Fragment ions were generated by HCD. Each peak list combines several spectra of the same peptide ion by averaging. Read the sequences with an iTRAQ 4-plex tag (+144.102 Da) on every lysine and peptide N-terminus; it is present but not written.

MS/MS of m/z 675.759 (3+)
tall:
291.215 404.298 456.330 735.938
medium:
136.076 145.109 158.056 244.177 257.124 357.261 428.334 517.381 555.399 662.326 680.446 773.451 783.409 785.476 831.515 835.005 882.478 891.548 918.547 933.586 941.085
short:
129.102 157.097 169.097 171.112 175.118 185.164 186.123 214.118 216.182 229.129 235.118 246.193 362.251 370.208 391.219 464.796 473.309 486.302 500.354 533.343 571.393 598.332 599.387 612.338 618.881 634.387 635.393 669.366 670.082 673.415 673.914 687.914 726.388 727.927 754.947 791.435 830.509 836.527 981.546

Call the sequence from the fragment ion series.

The precursor is at m/z 675.759, its charge is 3+, and its neutral mass is 2024.255 Da.

Reading from the C-terminal end, the y series starts at water plus a proton (19.018):
y1 291.215: +272.197 = K(+144.10)
y2 404.298: +113.083 = L/I
y3 517.381: +113.083 = L/I
y4 680.446: +163.065 = Y
y6 836.527: +156.081 = tentatively G + V, order unknown
y7 933.586: +97.059 = P
Last y ion to MH+: 1091.68 = a gap of unknown composition

b-ion series, N-terminus onward, starting at 1.007 (a proton):
b1 244.177: +243.170 = V with the terminal +144.10
b2 357.261: +113.084 = L/I
b3 456.330: +99.069 = V
b4 555.399: +99.069 = V

The complement of y 933.586 lies 537.28 from b 555.399: a gap of unknown composition

Combined: VLVV<gap 537.28>P<gap 156.081>YLLK. These steps give only the mass of each gap. Each L may be isoleucine.

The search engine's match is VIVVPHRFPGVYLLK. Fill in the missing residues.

Gap 537.28 -> PHRF (537.281)
Gap 156.081 -> GV (156.090)
Peptide mass: 2024.254 Da (calculated).

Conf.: near certain, 99%
Peak assignments:
129.102	int(GV-28)
136.076	immonium Y
145.109	intact tag
157.097	int(GV)
216.182	a1
235.118	int(PH)
244.177	b1
291.215	y1
357.261	b2
391.219	int(PHR)
404.298	y2
428.334	a3
456.330	b3
464.796	b7-17^2+
473.309	b7^2+
500.354	y3-17
517.381	y3
555.399	b4
618.881	y9^2+
670.082	parent-17^3+
673.415	b11^2+
673.914	b11^2+ isotope
680.446	y4
735.938	y11^2+
754.947	b12^2+
785.476	y12^2+
835.005	y13^2+
836.527	y6
891.548	y14^2+
933.586	y7